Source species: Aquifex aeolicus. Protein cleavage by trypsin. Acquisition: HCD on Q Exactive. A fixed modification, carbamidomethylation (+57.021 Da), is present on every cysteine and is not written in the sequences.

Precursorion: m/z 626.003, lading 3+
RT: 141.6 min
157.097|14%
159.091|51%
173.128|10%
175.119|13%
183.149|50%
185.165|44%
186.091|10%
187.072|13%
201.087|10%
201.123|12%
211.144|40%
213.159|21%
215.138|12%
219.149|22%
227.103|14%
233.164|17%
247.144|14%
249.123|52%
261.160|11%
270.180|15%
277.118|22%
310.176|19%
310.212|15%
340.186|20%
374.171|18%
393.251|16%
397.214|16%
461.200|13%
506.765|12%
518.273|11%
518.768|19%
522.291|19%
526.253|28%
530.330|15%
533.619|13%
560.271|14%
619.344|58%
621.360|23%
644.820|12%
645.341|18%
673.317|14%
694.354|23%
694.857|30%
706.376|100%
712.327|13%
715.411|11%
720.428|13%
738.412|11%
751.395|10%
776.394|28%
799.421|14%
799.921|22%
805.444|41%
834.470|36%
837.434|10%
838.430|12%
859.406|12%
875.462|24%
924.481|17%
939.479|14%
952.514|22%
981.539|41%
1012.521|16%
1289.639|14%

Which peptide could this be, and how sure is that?
VIWPLEGEFVSPEFVK, probability 99%

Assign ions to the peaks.
159.091,W immonium
185.165,a2
213.159,b2
310.176,y5++
340.186,int PLE
374.171,int PEF
393.251,y3
461.200,int SPEF
522.291,y4
526.253,int PLEGE
619.344,y5
673.317,int PLEGEF
706.376,y6
738.412,b6
805.444,y7
924.481,b8
952.514,y8

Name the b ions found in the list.
b2, b6 and b8.

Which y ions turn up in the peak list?
y3, y4, y5, y6, y7 and y8.

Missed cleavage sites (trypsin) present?
Zero.

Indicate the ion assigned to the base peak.
m/z 706.376 is assigned as y6, that is, the last 6 residues (SPEFVK), charge 1+.